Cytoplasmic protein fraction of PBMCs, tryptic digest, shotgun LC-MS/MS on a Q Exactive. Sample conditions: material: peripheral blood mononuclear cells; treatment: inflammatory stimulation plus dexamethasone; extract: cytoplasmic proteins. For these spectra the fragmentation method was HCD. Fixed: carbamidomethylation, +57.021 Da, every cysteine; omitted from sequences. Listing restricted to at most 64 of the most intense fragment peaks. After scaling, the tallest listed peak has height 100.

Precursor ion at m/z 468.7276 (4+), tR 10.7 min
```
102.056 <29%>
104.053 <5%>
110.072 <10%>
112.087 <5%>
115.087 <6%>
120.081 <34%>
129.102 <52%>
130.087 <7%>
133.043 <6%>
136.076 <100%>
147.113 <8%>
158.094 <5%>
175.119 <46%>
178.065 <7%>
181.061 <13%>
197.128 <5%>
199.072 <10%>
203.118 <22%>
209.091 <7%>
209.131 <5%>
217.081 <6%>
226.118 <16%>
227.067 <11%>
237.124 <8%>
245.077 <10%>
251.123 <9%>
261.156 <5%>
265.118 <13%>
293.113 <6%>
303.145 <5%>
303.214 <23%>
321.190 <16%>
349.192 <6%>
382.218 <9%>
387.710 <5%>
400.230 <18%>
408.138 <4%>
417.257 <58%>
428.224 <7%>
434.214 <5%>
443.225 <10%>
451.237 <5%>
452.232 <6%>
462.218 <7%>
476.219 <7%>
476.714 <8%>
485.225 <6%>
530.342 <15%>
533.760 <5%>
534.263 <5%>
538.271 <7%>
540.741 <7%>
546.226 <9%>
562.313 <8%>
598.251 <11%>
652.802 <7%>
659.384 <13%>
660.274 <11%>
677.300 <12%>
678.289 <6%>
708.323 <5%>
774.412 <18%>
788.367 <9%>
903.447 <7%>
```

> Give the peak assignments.
175.119,y1 +R
303.214,y2 +K
417.257,y3 +N
209.131,y3++
530.342,y4 +I
659.384,y5 +E
774.412,y6 +D
387.710,y6++
903.447,y7 +E
452.232,y7++
533.760,y8++ +Y
245.077,b2 +ED
408.138,b3 +Y
678.289,b5 +RN
485.225,b7++ +KY
158.094,y1-NH3
400.230,y3-NH3
321.190,y5-H2O++
443.225,y7-H2O++
227.067,b2-H2O
546.226,b4-H2O
660.274,b5-H2O
788.367,b6-H2O
476.219,b7-H2O++
476.714,b7-NH3++
540.741,b8-H2O++
598.251,b9-H2O++
102.056,a1
217.081,a2
265.118,internal YE-CO
293.113,internal YE
434.214,internal YRN
562.313,internal YRNK
112.087,immonium R-NH3
136.076,immonium Y
534.263,y8++ isotope

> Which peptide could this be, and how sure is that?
{"EDYRNKYEDEINKR": "confident, 99%"}

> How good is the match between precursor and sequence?
The calculated m/z is 468.7275, so the error is +0.2 ppm.

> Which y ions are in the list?
y1, y2, y3, y4, y5, y6, y7 and y8.

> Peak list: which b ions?
b2, b3, b5 and b7.